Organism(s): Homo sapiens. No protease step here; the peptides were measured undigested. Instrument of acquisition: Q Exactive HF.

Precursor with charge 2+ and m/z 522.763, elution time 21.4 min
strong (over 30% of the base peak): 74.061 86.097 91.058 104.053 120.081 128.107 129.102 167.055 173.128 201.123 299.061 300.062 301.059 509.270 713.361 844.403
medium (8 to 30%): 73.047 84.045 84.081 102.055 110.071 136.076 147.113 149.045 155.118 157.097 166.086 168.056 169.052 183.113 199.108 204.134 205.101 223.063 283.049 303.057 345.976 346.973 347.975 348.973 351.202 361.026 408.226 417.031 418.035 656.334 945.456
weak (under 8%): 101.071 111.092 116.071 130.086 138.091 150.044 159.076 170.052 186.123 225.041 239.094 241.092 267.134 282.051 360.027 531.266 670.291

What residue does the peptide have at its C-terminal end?
K (lysine).

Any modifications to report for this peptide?
No, there is none to report.

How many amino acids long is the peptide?
Number of residues: 10.

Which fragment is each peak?
147.113  y1
204.134  y2
351.202  y3
408.226  y4
509.270  y5
656.334  y6
713.361  y7
844.403  y8
945.456  y9
201.123  b2
129.102  y1-H2O
130.086  y1-NH3
186.123  y2-H2O
183.113  b2-H2O
173.128  a2
74.061  immonium T
84.081  immonium K-NH3
104.053  immonium M
120.081  immonium F

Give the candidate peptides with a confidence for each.
1. VTMGFTGFGK [secure]

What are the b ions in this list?
b2.

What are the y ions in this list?
y1, y2, y3, y4, y5, y6, y7, y8 and y9.

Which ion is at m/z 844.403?
m/z 844.403 is identified as y8, representing the last 8 residues (MGFTGFGK), charge 1+.